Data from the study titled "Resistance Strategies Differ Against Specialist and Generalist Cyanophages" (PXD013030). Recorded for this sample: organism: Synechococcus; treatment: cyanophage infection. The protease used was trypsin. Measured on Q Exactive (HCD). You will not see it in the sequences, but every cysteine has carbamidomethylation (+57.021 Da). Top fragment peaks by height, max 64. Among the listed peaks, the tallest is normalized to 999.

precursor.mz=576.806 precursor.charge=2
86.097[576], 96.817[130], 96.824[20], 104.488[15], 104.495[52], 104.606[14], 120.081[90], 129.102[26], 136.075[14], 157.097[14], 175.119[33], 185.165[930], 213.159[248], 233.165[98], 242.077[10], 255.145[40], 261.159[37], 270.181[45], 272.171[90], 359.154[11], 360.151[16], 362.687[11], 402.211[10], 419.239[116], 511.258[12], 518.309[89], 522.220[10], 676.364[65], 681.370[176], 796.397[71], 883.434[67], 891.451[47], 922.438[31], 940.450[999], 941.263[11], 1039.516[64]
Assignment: LVGSDYVFPR
Assignment confidence: 0.99
Other possibilities: none
Modifications: none
Calculated mass: 1151.5975 Da
Cleavages seen: 9 of 9
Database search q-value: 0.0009
Fragment assignments: 175.119 [y1], 272.171 [y2], 419.239 [y3], 518.309 [y4], 681.370 [y5], 796.397 [y6], 883.434 [y7], 940.450 [y8], 1039.516 [y9], 213.159 [b2], 270.181 [b3], 255.145 [y2-NH3], 402.211 [y3-NH3], 922.438 [y8-H2O], 511.258 [y9-H2O 2+], 185.165 [a2], 129.102 [int. VG-CO], 157.097 [int. VG], 359.154 [int. VGSD], 86.097 [immonium L/I], 120.081 [immonium F], 136.075 [immonium Y]